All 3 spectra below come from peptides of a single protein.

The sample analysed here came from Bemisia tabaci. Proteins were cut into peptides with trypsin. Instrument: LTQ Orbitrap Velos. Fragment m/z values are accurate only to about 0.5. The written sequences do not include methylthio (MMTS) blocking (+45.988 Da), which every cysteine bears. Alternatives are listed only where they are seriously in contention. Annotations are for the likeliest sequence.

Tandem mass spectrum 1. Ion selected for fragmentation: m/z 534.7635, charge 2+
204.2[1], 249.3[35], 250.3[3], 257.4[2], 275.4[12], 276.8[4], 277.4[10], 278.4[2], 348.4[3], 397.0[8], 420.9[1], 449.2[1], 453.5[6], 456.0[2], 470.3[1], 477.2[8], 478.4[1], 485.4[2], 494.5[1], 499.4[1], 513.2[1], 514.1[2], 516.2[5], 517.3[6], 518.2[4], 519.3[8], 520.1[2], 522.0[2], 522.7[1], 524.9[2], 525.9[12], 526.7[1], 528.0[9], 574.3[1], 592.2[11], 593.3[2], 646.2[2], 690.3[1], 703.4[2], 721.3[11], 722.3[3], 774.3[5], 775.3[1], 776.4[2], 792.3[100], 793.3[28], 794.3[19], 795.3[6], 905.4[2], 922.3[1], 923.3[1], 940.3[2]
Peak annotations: y6 = 721.3, y7 +A = 792.3, y7++ = 397.0, y7-H2O = 774.3, a2 = 249.3, y5 or b5 = 592.2, precursor-H2O++ = 525.9, y6 isotope = 722.3, y7 isotope = 793.3
Match: YIAEDSDKK (very high)

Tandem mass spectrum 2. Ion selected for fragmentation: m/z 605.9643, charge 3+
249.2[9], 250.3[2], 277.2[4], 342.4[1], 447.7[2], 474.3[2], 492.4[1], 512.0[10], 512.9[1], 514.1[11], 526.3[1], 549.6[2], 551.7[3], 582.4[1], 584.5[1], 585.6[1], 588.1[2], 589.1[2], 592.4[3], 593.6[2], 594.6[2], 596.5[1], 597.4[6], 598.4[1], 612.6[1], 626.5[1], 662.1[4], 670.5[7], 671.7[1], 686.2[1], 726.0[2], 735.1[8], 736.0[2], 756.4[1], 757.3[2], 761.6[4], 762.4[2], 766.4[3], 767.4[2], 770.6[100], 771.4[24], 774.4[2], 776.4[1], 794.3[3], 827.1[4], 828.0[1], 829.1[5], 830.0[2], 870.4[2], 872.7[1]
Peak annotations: y4 = 474.3, y6 +YE = 766.4, y8++ +KK = 512.0, y11++ +DSD = 670.5, y12++ +E = 735.1, y13++ +A = 770.6, y13+++ = 514.1, y14++ +I = 827.1, y14+++ = 551.7, b2 +YI = 277.2, b5 +AED = 592.4, b7 +SD = 794.3, a2 = 249.2, y6 isotope = 767.4
Match: YIAEDSDKKYEEVAR (very high)

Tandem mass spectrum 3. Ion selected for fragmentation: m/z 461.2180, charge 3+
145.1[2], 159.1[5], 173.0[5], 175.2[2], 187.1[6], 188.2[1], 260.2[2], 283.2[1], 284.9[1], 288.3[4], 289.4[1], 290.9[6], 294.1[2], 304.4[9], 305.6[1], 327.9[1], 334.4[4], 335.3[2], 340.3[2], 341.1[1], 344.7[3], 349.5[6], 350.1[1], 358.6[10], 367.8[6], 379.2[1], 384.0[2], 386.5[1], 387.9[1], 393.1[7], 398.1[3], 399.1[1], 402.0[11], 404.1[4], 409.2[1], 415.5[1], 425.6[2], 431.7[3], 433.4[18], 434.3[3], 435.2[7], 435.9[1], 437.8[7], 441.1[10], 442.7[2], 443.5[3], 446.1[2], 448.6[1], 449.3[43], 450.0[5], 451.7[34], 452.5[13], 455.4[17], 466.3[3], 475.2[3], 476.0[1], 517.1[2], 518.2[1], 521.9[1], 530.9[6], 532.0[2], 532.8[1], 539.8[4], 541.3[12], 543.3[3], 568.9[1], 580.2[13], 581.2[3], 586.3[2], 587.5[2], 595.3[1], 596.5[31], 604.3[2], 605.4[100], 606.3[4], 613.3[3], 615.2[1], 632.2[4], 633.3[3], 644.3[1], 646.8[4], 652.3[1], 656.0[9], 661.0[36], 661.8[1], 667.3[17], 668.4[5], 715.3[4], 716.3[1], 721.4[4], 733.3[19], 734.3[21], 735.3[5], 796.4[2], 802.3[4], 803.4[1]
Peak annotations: y2 +ER = 304.4, y3 +E = 433.4, y4 +F = 580.2, y5 +S = 667.3, y5++ = 334.4, y8++ +REE = 541.3, y9++ +Q = 605.4, y10++ +T = 656.0, b2 +AT = 173.0, b5 +QRE = 586.3, b6 +E = 715.3, b6++ = 358.6, b7 +S = 802.3, b7++ = 402.0, b9++ +FE = 539.8, y9-H2O++ = 596.5, precursor-H2O+++ = 455.4, y3 isotope = 434.3, y4 isotope = 581.2, y5 isotope = 668.4, b6 isotope = 716.3, b7 isotope = 803.4
Match: ATQREESFEER (very high)

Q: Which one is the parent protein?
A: Tropomyosin (BEMITA_LOCUS3840, A0A9P0C3N4).

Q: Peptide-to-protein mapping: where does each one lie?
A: YIAEDSDKK (260-268), YIAEDSDKKYEEVAR (260-274), ATQREESFEER (321-331).

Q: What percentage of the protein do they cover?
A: Out of 391 residues, 26; that is 7%.